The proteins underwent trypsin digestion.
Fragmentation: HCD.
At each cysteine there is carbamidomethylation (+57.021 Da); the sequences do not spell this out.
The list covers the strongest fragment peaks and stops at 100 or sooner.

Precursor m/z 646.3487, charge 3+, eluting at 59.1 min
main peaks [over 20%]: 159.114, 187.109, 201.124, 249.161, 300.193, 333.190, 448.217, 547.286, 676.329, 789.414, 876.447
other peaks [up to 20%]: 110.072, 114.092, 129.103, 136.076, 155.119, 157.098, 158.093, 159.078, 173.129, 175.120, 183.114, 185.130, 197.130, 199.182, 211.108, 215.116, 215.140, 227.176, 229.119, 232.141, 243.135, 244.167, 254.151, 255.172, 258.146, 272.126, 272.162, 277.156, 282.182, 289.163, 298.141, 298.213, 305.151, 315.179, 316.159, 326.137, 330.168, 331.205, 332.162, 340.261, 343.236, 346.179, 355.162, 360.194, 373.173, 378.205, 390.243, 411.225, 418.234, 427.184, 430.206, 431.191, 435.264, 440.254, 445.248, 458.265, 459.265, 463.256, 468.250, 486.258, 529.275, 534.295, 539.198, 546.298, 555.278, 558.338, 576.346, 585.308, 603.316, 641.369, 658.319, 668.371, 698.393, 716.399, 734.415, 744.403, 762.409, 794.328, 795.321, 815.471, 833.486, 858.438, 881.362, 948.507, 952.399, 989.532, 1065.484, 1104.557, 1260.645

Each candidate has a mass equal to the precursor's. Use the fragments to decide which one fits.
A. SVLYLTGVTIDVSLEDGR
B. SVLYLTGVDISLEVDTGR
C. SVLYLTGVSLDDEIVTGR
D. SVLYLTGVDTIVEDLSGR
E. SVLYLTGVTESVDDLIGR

Answer: B
For the b and y ions, the match counts are 11 for A, 18 for B, 12 for C, 14 for D and 10 for E.

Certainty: 0.99
Ions assigned:
129.103	internal-GV-CO
136.076	immonium Y
157.098	internal-GV
158.093	y1-NH3
159.078	internal-TG
159.114	a2
173.129	internal-IS-CO
175.120	y1
183.114	internal-IS-H2O
187.109	b2
197.130	internal-LT-H2O
201.124	internal-IS
215.116	y2-NH3
215.140	internal-LT
229.119	internal-DI
232.141	y2
243.135	internal-LE
249.161	internal-LY-CO
254.151	internal-LTG-H2O
258.146	internal-TGV
272.126	internal-GVD
272.162	internal-LTG
277.156	internal-LY
282.182	b3-H2O
300.193	b3
315.179	y3-H2O
330.168	internal-SLE
333.190	y3
360.194	internal-YLT-H2O
373.173	internal-TGVD
378.205	internal-YLT
390.243	internal-LYL
430.206	y4-H2O
431.191	y4-NH3
435.264	a4
445.248	b4-H2O
448.217	y4
463.256	b4
529.275	y5-H2O
547.286	y5
576.346	b5
658.319	y6-H2O
676.329	y6
716.399	b7-H2O
734.415	b7
789.414	y7
815.471	b8-H2O
833.486	b8
858.438	y8-H2O
876.447	y8
948.507	b9
989.532	y9
1104.557	y10
1260.645	y12